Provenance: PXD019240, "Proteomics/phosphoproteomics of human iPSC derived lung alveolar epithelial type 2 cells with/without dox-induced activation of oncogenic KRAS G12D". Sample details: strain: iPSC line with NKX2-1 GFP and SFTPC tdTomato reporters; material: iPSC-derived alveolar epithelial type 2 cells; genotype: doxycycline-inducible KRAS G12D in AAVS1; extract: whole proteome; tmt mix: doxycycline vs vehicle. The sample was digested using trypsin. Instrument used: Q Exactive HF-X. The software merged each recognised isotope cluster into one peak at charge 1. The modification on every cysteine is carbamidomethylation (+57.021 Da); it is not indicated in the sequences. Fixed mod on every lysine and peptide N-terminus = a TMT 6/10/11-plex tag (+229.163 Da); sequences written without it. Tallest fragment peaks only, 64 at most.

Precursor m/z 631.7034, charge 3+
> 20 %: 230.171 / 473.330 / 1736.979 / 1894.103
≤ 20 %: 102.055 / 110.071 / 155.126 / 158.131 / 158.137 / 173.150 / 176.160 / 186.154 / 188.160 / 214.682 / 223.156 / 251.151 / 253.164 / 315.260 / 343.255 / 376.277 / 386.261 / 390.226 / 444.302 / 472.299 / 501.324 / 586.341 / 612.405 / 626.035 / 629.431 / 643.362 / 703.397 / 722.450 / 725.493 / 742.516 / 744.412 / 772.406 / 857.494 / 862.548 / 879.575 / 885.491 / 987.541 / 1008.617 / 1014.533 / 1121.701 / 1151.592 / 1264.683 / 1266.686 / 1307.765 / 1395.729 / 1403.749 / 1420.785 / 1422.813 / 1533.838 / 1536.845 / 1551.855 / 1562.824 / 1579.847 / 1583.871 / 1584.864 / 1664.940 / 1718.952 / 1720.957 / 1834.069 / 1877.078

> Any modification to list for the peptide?
Negative.

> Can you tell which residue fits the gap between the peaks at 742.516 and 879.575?
The residue mass of histidine (H) is 137.059, which matches the gap of 137.059.

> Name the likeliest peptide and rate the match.
LENGELEHIRPK (99%)

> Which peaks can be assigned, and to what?
intact tag = 230.171, y2 = 473.330, y5 = 879.575, imm. H = 110.071, b7 = 1014.533, b5 = 772.406, y7 = 1121.701, y3-NH3 = 612.405, b8 = 1151.592, b6 = 885.491, b1 = 343.255, b2 = 472.299, y1 = 376.277, a1 = 315.260, y4-NH3 = 725.493, y5-NH3 = 862.548, y11-NH3 = 1533.838, b10 = 1420.785, y4 = 742.516, b4 = 643.362, y9 = 1307.765, a5 = 744.412, y6 = 1008.617, b10-NH3 = 1403.749, b3 = 586.341, y3 = 629.431, imm. E = 102.055, b9 = 1264.683, precursor-NH3^3+ = 626.035, a2 = 444.302, a6 = 857.494

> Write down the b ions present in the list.
b1, b2, b3, b4, b5, b6, b7, b8, b9 and b10.

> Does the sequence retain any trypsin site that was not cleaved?
There are none.

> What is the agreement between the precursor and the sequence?
By calculation the m/z is 631.7035, which means an error of -0.1 ppm.